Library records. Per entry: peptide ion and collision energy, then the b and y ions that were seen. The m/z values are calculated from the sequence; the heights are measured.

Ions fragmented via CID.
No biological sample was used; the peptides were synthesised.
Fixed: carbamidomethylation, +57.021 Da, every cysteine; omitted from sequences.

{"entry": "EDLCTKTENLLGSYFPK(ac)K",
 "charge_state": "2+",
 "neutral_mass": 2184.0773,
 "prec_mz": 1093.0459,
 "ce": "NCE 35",
 "peak_list": [[317.218,2,"y2"],[358.161,1,"b3"],[414.271,50,"y3"],[561.340,17,"y4"],[604.837,1,"y10++"],[619.239,4,"b5"],[659.321,2,"b11++"],[687.832,1,"b12++"],[724.403,11,"y5"],[747.334,6,"b6"],[783.930,2,"y13++"],[811.435,11,"y6"],[812.880,1,"b14++"],[834.454,10,"y14++"],[848.382,7,"b7"],[868.456,55,"y7"],[886.414,6,"b15++"],[914.469,10,"y15++"],[934.940,1,"b16++"],[971.011,100,"y16++"],[977.424,9,"b8"],[981.540,34,"y8"],[1019.993,6,"b17++"],[1028.525,17,"y17++"],[1204.551,5,"b10"],[1208.667,24,"y10"],[1317.635,19,"b11"],[1337.710,22,"y11"],[1374.657,4,"b12"],[1438.758,56,"y12"],[1461.689,5,"b13"],[1566.853,12,"y13"],[1624.752,10,"b14"],[1667.900,7,"y14"],[1771.821,30,"b15"],[1868.874,2,"b16"]]}

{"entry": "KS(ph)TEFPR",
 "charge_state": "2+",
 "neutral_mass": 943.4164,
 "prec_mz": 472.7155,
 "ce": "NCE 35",
 "peak_list": [[175.119,100,"y1"],[263.599,5,"b4++"],[272.172,95,"y2"],[274.645,12,"y4++"],[296.101,19,"b2"],[325.169,1,"y5++"],[385.660,9,"b6++"],[397.148,4,"b3"],[408.668,7,"y6++"],[419.240,77,"y3"],[526.191,17,"b4"],[548.283,20,"y4"],[649.330,59,"y5"],[673.259,34,"b5"],[770.312,8,"b6"],[816.329,50,"y6"]]}

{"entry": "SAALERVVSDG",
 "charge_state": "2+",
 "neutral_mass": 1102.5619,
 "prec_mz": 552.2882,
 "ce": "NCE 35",
 "peak_list": [[191.066,6,"y2"],[230.114,5,"b3"],[278.098,32,"y3"],[314.674,4,"b6++"],[343.198,6,"b4"],[364.208,3,"b7++"],[377.167,9,"y4"],[413.743,9,"b8++"],[437.735,2,"y8++"],[457.259,7,"b9++"],[472.240,6,"b5"],[473.254,7,"y9++"],[476.235,5,"y5"],[508.772,4,"y10++"],[514.772,39,"b10++"],[628.341,6,"b6"],[632.336,8,"y6"],[727.410,17,"b7"],[761.379,16,"y7"],[826.478,100,"b8"],[874.463,9,"y8"],[913.510,16,"b9"],[945.500,8,"y9"]]}

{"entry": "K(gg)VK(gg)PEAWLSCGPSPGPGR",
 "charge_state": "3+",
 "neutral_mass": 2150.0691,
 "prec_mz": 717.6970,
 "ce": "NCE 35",
 "peak_list": [[242.137,2,"y5++"],[329.193,4,"y3"],[334.180,4,"y7++"],[342.214,12,"b2"],[362.690,2,"y8++"],[386.215,5,"y4"],[441.246,1,"b6++"],[442.706,11,"y9++"],[483.267,72,"y5"],[486.222,18,"y10++"],[534.285,20,"b7++"],[542.764,11,"y11++"],[570.299,8,"y6"],[584.351,26,"b3"],[590.827,68,"b8++"],[634.343,33,"b9++"],[635.803,18,"y12++"],[667.352,56,"y7"],[671.322,5,"y13++"],[681.404,5,"b4"],[724.374,34,"y8"],[735.843,1,"y14++"],[742.869,53,"b11++"],[784.370,58,"y15++"],[791.396,4,"b12++"],[810.447,5,"b5"],[834.912,100,"b13++"],[881.484,11,"b6"],[883.438,3,"b14++"],[884.404,32,"y9"],[905.439,14,"y16++"],[911.949,15,"b15++"],[954.973,5,"y17++"],[971.436,49,"y10"],[988.986,10,"b17++"],[1067.563,8,"b7"],[1084.520,9,"y11"],[1180.647,9,"b8"],[1267.679,3,"b9"],[1484.731,2,"b11"]]}

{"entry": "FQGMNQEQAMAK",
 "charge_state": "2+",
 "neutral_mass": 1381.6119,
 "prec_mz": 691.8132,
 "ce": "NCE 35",
 "peak_list": [[218.150,6,"y2"],[276.134,26,"b2"],[333.156,13,"b3"],[349.190,9,"y3"],[420.228,14,"y4"],[460.219,2,"y8++"],[464.196,5,"b4"],[525.739,1,"y9++"],[548.286,11,"y5"],[554.250,4,"y10++"],[578.239,4,"b5"],[618.279,11,"y11++"],[677.329,17,"y6"],[706.298,1,"b6"],[805.387,10,"y7"],[835.340,3,"b7"],[919.430,37,"y8"],[963.399,3,"b8"],[1034.436,5,"b9"],[1050.471,9,"y9"],[1107.492,100,"y10"],[1165.476,7,"b10"],[1236.514,6,"b11"]]}

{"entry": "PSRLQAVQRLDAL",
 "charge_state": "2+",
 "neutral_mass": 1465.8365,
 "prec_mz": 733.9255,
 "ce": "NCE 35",
 "peak_list": [[341.193,2,"b3"],[518.804,5,"b9++"],[575.346,3,"b10++"],[582.336,2,"b5"],[587.351,2,"y5"],[632.860,100,"b11++"],[641.883,4,"y11++"],[653.373,2,"b6"],[668.378,8,"b12++"],[685.399,1,"y12++"],[715.410,5,"y6"],[752.441,4,"b7"],[814.478,2,"y7"],[880.500,2,"b8"],[885.515,3,"y8"],[1013.574,3,"y9"],[1126.658,5,"y10"]]}

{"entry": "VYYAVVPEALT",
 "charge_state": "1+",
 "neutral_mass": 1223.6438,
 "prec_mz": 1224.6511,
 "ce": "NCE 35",
 "peak_list": [[433.229,2,"y4"],[497.239,3,"b4"],[530.282,36,"y5"],[596.308,16,"b5"],[629.350,7,"y6"],[695.376,45,"b6"],[728.419,2,"y7"],[792.429,1,"b7"],[799.456,2,"y8"],[921.472,4,"b8"],[962.519,4,"y9"],[992.509,44,"b9"],[1105.593,100,"b10"]]}

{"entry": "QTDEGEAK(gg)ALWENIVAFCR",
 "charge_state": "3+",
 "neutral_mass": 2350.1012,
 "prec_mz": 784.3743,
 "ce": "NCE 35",
 "peak_list": [[335.150,9,"y2"],[345.140,1,"b3"],[440.229,1,"y7++"],[474.183,1,"b4"],[482.218,37,"y3"],[487.215,2,"b8++"],[504.750,4,"y8++"],[553.255,64,"y4"],[579.275,1,"b10++"],[597.790,8,"y9++"],[652.324,100,"y5"],[654.332,15,"y10++"],[660.247,5,"b6"],[672.315,2,"b11++"],[689.850,4,"y11++"],[731.284,8,"b7"],[736.836,17,"b12++"],[765.408,14,"y6"],[793.858,1,"b13++"],[810.919,7,"y12++"],[846.438,9,"y13++"],[850.400,8,"b14++"],[879.451,22,"y7"],[899.934,7,"b15++"],[910.959,2,"y14++"],[935.453,8,"b16++"],[939.470,8,"y15++"],[973.422,3,"b8"],[1003.991,4,"y16++"],[1008.493,19,"y8"],[1044.459,3,"b9"],[1061.505,13,"y17++"],[1089.002,1,"b18++"],[1112.029,5,"y18++"],[1157.543,5,"b10"],[1194.572,14,"y9"],[1307.656,2,"y10"],[1343.623,1,"b11"],[1378.694,2,"y11"]]}

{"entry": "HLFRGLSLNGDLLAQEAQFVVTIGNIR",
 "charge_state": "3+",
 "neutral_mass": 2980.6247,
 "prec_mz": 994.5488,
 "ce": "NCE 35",
 "peak_list": [[386.737,2,"y7++"],[402.246,7,"y3"],[436.272,1,"y8++"],[459.267,49,"y4"],[462.774,3,"b8++"],[519.796,3,"b9++"],[548.307,2,"b10++"],[554.320,3,"b4"],[572.352,17,"y5"],[573.835,10,"y10++"],[605.820,18,"b11++"],[609.354,1,"y11++"],[611.341,2,"b5"],[662.362,22,"b12++"],[673.399,70,"y6"],[718.904,14,"b13++"],[724.425,9,"b6"],[737.904,5,"y13++"],[754.423,33,"b14++"],[772.468,59,"y7"],[773.423,35,"y14++"],[811.457,9,"b7"],[818.452,36,"b15++"],[829.965,5,"y15++"],[871.536,44,"y8"],[882.973,61,"b16++"],[886.507,5,"y16++"],[918.492,63,"b17++"],[924.541,11,"b8"],[944.020,5,"y17++"],[972.531,12,"y18++"],[982.521,59,"b18++"],[1018.604,41,"y9"],[1029.553,5,"y19++"],[1038.584,9,"b9"],[1056.055,23,"b19++"],[1086.095,7,"y20++"],[1095.606,4,"b10"],[1105.589,100,"b20++"],[1129.611,8,"y21++"],[1146.663,37,"y10"],[1155.124,97,"b21++"],[1186.153,12,"y22++"],[1205.647,37,"b22++"],[1210.633,10,"b11"],[1214.663,5,"y23++"],[1217.700,30,"y11"],[1262.190,52,"b23++"],[1290.700,35,"b24++"],[1292.714,10,"y24++"],[1323.717,10,"b12"],[1346.743,17,"y12"],[1347.722,29,"b25++"],[1422.790,2,"y26++"],[1436.801,7,"b13"],[1474.801,9,"y13"],[1507.838,6,"b14"],[1545.838,8,"y14"],[1635.897,3,"b15"],[1658.922,1,"y15"],[1835.976,1,"b17"]]}

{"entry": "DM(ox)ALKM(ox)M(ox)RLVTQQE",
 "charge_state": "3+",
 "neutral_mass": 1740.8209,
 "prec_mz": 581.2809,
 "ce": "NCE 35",
 "peak_list": [[263.070,4,"b2"],[276.119,2,"y2"],[361.664,3,"b6++"],[447.191,9,"b4"],[505.225,5,"y4"],[569.775,14,"b9++"],[619.309,12,"b10++"],[648.326,25,"y10++"],[669.833,8,"b11++"],[704.868,1,"y11++"],[733.862,32,"b12++"],[740.387,7,"y12++"],[797.891,100,"b13++"]]}

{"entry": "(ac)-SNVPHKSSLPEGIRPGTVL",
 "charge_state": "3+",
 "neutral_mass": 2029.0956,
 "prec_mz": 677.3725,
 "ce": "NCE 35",
 "peak_list": [[244.093,5,"b2"],[343.161,10,"b3"],[396.704,2,"b7++"],[440.214,2,"b4"],[486.292,7,"y5"],[496.762,4,"b9++"],[519.801,66,"y10++"],[545.288,2,"b10++"],[576.343,4,"y11++"],[577.273,2,"b5"],[609.809,6,"b11++"],[638.320,3,"b12++"],[642.393,6,"y6"],[663.375,2,"y13++"],[694.862,1,"b13++"],[727.422,3,"y14++"],[755.477,3,"y7"],[772.913,17,"b14++"],[795.952,2,"y15++"],[812.499,14,"y8"],[844.478,100,"y16++"],[879.432,3,"b8"],[900.474,7,"b17++"],[941.541,7,"y9"],[950.008,19,"b18++"],[951.034,4,"y18++"],[992.516,27,"b9"],[1038.594,30,"y10"],[1151.678,1,"y11"]]}

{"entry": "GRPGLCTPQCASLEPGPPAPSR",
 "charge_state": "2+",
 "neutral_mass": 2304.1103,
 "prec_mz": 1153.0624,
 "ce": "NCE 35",
 "peak_list": [[359.204,1,"y3"],[527.294,1,"y5"],[624.346,5,"y6"],[641.319,1,"b6"],[681.368,2,"y7"],[742.366,2,"b7"],[778.421,100,"y8"],[889.919,2,"b17++"],[907.463,4,"y9"],[967.478,3,"b9"],[1020.547,2,"y10"],[1046.501,5,"y20++"],[1107.579,24,"y11"],[1127.508,2,"b10"],[1178.616,4,"y12"],[1198.546,2,"b11"],[1285.578,2,"b12"],[1338.647,3,"y13"],[1398.662,6,"b13"],[1466.706,1,"y14"],[1527.704,69,"b14"],[1563.758,17,"y15"],[1664.806,4,"y16"],[1681.778,5,"b16"],[1824.837,2,"y17"],[1946.921,2,"b19"]]}

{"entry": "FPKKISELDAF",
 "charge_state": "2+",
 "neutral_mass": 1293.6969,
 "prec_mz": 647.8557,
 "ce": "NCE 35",
 "peak_list": [[237.123,4,"y2"],[245.128,4,"b2"],[352.150,2,"y3"],[373.223,3,"b3"],[415.742,1,"b7++"],[465.234,4,"y4"],[472.284,13,"b8++"],[501.318,4,"b4"],[525.795,18,"y9++"],[529.798,54,"b9++"],[565.316,100,"b10++"],[574.322,30,"y10++"],[594.277,1,"y5"],[614.402,7,"b5"],[681.309,2,"y6"],[701.434,4,"b6"],[794.393,2,"y7"],[830.477,8,"b7"],[922.488,7,"y8"],[943.561,13,"b8"],[1050.583,7,"y9"],[1058.588,7,"b9"],[1129.625,3,"b10"],[1147.636,1,"y10"]]}

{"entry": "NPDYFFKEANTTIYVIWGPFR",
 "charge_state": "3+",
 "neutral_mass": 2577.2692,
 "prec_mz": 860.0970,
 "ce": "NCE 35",
 "peak_list": [[327.130,1,"b3"],[419.240,18,"y3"],[437.750,2,"y7++"],[476.262,80,"y4"],[490.193,2,"b4"],[519.282,3,"y8++"],[556.756,2,"b9++"],[575.824,2,"y9++"],[613.777,3,"b10++"],[626.348,2,"y10++"],[637.262,4,"b5"],[662.341,46,"y5"],[664.301,4,"b11++"],[676.872,2,"y11++"],[714.825,19,"b12++"],[733.893,3,"y12++"],[769.412,17,"y13++"],[771.367,15,"b13++"],[775.425,25,"y6"],[784.330,11,"b6"],[833.933,10,"y14++"],[852.899,2,"b14++"],[874.493,14,"y7"],[897.981,6,"y15++"],[902.433,33,"b15++"],[912.425,6,"b7"],[958.975,53,"b16++"],[971.515,4,"y16++"],[1037.557,27,"y8"],[1041.468,3,"b8"],[1052.015,100,"b17++"],[1080.526,39,"b18++"],[1112.505,3,"b9"],[1126.581,6,"y18++"],[1129.052,2,"b19++"],[1150.641,9,"y9"],[1184.094,4,"y19++"],[1202.586,5,"b20++"],[1226.548,3,"b10"],[1232.620,3,"y20++"],[1251.688,6,"y10"],[1327.595,2,"b11"],[1352.736,1,"y11"],[1428.643,2,"b12"],[1541.727,2,"b13"]]}